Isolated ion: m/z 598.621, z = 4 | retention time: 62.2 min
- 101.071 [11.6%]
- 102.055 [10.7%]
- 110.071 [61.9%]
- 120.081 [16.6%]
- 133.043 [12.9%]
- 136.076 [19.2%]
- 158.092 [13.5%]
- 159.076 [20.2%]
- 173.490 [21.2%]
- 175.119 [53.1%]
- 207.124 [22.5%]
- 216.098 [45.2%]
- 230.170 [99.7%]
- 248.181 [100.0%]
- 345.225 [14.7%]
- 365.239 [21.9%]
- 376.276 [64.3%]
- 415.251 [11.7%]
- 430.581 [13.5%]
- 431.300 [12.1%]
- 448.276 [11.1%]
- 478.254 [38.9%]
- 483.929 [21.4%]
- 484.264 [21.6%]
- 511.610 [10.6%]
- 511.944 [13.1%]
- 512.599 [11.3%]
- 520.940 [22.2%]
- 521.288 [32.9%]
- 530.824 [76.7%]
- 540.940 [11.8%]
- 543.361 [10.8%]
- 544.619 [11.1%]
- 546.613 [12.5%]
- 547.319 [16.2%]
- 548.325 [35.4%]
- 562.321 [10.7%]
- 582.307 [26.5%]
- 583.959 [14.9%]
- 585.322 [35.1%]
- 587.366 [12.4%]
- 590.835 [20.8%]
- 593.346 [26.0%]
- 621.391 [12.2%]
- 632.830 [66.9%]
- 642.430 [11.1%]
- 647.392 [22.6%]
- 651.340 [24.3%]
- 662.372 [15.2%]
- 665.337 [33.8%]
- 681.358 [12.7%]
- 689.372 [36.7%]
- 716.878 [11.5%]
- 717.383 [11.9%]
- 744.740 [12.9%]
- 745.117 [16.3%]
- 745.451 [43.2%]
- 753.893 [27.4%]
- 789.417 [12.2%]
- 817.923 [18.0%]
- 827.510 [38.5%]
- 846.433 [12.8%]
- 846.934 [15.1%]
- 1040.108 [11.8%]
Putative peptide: [TMT6plex]-K[TMT6plex]ALSSDIVEEQK[TMT6plex]K[TMT6plex]
Chance of being right: 70%
Lower-ranked matches: nothing close
Measured neutral mass: 2390.455 Da
Peak annotations: whole tag = 230.170 | b6++ = 530.824 | y1 = 376.276 | b7++ = 587.366 | y3++ = 431.300 | immonium Q = 101.071 | immonium E = 102.055

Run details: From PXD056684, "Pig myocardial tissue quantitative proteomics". The material is from Sus scrofa domesticus. Experimental condition: strain: Large White; material: myocardial tissue. The peptides come from proteins digested with trypsin. Instrument: Orbitrap Fusion; fragmentation: HCD.